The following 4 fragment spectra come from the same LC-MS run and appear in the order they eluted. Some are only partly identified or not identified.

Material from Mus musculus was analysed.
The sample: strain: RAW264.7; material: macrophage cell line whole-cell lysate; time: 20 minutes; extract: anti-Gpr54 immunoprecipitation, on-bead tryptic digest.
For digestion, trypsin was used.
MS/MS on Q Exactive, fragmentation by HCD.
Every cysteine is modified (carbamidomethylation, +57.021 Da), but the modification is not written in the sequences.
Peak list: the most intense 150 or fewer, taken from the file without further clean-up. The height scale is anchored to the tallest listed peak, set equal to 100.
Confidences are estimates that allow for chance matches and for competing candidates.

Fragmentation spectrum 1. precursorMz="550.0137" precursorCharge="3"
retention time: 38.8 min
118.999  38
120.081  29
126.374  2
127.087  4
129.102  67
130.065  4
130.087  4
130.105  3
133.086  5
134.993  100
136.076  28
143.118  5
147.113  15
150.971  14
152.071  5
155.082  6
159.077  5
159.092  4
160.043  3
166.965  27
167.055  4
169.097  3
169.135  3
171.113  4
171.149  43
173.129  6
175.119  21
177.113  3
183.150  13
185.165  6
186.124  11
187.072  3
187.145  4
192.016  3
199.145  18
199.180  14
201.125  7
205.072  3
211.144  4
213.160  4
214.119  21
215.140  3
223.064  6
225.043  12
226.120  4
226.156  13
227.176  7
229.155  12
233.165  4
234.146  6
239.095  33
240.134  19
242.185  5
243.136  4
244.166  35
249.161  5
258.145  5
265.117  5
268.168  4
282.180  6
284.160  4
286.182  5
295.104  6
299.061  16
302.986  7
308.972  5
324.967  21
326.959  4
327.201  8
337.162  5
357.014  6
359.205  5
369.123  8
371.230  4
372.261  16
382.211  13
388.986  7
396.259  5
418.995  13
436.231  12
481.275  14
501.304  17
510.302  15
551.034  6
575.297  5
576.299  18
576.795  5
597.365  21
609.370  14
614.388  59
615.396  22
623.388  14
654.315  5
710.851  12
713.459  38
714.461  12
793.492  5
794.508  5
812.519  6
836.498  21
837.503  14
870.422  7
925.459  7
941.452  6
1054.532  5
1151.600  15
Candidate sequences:
#1 [Carbamyl]-GLLKPGLNVVLEKPK - good
Formula: C76H134N20O20
Calculated monoisotopic mass: 1647.0083 Da
Backbone bonds with an ion: 11 of 14
Organism: Mus musculus
Observed mass: 1647.019 Da
Peaks accounted for: 129.102 -> y1-H2O+, 614.388 -> y5+, 713.459 -> y6+, 244.166 -> y2+, 615.396 -> y5+ 13C, 836.498 -> b8+, 214.119 -> b2+, 597.365 -> y11++, 501.304 -> y4+, 372.261 -> y3+, 147.113 -> y1+, 837.503 -> b8+ 13C, 609.370 -> b6+, 481.275 -> PGLNV internal, 226.156 -> y2-H2O+, 382.211 -> PGLN internal, 714.461 -> y6+ 13C, 186.124 -> a2+, 327.201 -> b3+, 812.519 -> y7+, 396.259 -> LKPG internal, 794.508 -> y7-H2O+, 371.230 -> LEK internal, 130.087 -> y1-NH3+, 268.168 -> b5-NH3++, 130.105 -> y1-H2O+ 13C

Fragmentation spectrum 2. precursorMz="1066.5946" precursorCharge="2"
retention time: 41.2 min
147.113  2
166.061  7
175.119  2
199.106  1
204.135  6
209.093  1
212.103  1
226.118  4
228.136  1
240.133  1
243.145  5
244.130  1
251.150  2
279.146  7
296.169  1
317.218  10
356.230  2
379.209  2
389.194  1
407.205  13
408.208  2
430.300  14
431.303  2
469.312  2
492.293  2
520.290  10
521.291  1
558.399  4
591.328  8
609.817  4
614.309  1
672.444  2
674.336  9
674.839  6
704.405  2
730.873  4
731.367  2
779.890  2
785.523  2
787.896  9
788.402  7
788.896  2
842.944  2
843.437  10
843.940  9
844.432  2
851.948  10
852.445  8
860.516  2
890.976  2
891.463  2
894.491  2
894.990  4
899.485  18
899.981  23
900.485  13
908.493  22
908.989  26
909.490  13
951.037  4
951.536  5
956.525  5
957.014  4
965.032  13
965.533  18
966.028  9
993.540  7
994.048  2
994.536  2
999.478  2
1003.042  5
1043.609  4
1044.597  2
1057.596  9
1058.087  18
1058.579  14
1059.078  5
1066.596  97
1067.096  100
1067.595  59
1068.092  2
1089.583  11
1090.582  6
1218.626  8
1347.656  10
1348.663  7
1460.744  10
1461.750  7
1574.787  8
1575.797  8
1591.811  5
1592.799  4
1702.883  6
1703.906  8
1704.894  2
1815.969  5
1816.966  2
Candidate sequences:
#1 [Formyl]-HLQLAIRNDEELNKLLGK - good
Formula: C93H158N28O29
Calculated monoisotopic mass: 2131.1750 Da
Backbone bonds with an ion: 16 of 17
Observed mass: 2131.175 Da
Peaks accounted for: 1067.096 -> precursor++ 13C, 1066.596 -> precursor++, 1067.595 -> precursor++ 13C2, 908.989 -> b15++ 13C, 899.981 -> b15-NH3++, 908.493 -> b15++, 965.533 -> b16++ 13C, 1058.087 -> precursor-NH3++, 899.485 -> b15-H2O++, 430.300 -> y4+, 965.032 -> b16++, 407.205 -> b3+, 900.485 -> b15-NH3++ 13C, 909.490 -> b15++ 13C2, 1089.583 -> b9+, 1347.656 -> b11+, 843.437 -> b14-NH3++, 317.218 -> y3+, 1460.744 -> b12+, 851.948 -> b14++, 520.290 -> b4+, 787.896 -> b13++, 966.028 -> b16++ 13C2, 843.940 -> b14-NH3++ 13C, 1057.596 -> precursor-H2O++, 674.336 -> b11++, 852.445 -> b14++ 13C, 1574.787 -> b13+, 1575.797 -> b13+ 13C, 591.328 -> b5+, 1218.626 -> b10+, 166.061 -> b1+, 1461.750 -> b12+ 13C, 1348.663 -> b11+ 13C, 279.146 -> b2+, 993.540 -> b17++, 788.402 -> b13++ 13C, 1090.582 -> b9+ 13C, 204.135 -> y2+, 674.839 -> b11++ 13C, 1702.883 -> b14+, 243.145 -> NK internal, 1815.969 -> b15+, 730.873 -> b12++, 558.399 -> y5+, 609.817 -> b10++, 1043.609 -> y9+, 1068.092 -> precursor++ 13C3, 994.048 -> b17++ 13C, 1816.966 -> b15+ 13C, 860.516 -> b7+, 356.230 -> LNK internal, 379.209 -> a3+, 408.208 -> b3+ 13C, 492.293 -> a4+, 842.944 -> b14-H2O++, 785.523 -> y7+, 704.405 -> b6+, 147.113 -> y1+, 672.444 -> y6+, 431.303 -> y4+ 13C, 251.150 -> a2+, 469.312 -> LNKL internal, 228.136 -> LN internal, 521.291 -> b4+ 13C, 389.194 -> b3-H2O+

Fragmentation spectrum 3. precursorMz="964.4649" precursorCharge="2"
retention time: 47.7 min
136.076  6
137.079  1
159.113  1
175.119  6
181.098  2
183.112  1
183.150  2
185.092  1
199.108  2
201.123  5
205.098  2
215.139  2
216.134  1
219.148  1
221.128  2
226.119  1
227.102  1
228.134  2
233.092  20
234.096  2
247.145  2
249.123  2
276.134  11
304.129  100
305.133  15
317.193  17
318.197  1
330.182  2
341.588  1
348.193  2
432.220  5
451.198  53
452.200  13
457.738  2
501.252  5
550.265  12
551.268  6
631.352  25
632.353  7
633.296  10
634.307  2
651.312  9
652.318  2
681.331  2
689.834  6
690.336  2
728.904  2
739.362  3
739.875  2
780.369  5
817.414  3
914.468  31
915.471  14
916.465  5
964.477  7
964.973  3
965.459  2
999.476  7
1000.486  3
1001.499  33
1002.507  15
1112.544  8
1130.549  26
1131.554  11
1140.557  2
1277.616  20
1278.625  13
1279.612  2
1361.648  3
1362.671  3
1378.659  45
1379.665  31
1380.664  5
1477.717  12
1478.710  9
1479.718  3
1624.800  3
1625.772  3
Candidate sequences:
#1 [Formyl]-GFAFVTFESPADAKDAAR - good
Formula: C87H126N22O28
Calculated monoisotopic mass: 1926.9112 Da
Backbone bonds with an ion: 13 of 17
Observed mass: 1926.915 Da
Peaks accounted for: 304.129 -> b3+, 451.198 -> b4+, 1378.659 -> y13+, 1001.499 -> y10+, 914.468 -> y9+, 1379.665 -> y13+ 13C, 1130.549 -> y11+, 631.352 -> y6+, 233.092 -> b2+, 1277.616 -> y12+, 317.193 -> y3+, 305.133 -> b3+ 13C, 1002.507 -> y10+ 13C, 915.471 -> y9+ 13C, 452.200 -> b4+ 13C, 1278.625 -> y12+ 13C, 550.265 -> b5+, 1477.717 -> y14+, 1131.554 -> y11+ 13C, 276.134 -> a3+, 651.312 -> b6+, 1478.710 -> y14+ 13C, 632.353 -> y6+ 13C, 175.119 -> y1+, 689.834 -> y13++, 551.268 -> b5+ 13C, 780.369 -> b7-H2O+, 501.252 -> y10++, 432.220 -> y4+, 1380.664 -> y13+ 13C2, 201.123 -> VT internal, 1624.800 -> y15+, 739.362 -> y14++, 817.414 -> y8+, 1479.718 -> y14+ 13C2, 330.182 -> FVT-H2O internal, 690.336 -> y13++ 13C, 221.128 -> TF-CO internal, 249.123 -> TF internal, 234.096 -> b2+ 13C, 247.145 -> FV internal, 457.738 -> y9++, 205.098 -> a2+, 652.318 -> b6+ 13C, 348.193 -> FVT internal, 183.112 -> VT-H2O internal, 318.197 -> y3+ 13C, 219.148 -> FV-CO internal, 185.092 -> SP internal

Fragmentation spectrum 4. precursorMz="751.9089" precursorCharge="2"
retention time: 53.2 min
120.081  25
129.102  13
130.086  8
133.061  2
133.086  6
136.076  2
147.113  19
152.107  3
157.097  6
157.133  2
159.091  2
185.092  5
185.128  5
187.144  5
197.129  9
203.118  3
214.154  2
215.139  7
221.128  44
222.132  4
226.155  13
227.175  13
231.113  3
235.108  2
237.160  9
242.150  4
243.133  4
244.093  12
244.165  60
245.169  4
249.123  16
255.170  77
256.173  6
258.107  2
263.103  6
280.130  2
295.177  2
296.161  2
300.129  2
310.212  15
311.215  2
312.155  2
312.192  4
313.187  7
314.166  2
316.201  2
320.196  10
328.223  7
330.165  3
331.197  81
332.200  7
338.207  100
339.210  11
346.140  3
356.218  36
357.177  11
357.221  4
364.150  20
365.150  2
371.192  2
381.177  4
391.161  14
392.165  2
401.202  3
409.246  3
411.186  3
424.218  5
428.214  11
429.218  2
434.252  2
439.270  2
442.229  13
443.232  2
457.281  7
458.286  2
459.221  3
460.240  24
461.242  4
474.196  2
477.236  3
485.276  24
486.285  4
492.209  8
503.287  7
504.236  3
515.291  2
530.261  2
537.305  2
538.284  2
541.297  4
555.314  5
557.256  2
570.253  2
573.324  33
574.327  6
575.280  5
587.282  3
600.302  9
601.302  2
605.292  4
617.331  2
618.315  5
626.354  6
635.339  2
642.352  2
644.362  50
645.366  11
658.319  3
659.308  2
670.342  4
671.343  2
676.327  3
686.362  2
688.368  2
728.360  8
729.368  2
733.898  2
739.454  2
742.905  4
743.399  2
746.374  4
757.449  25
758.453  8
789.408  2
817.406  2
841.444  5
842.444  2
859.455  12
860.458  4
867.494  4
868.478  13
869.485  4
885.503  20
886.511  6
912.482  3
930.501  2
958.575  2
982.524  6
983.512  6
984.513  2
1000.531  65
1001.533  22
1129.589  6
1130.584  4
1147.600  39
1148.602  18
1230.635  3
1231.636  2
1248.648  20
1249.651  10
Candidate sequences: unidentified
Observed mass: 1501.803 Da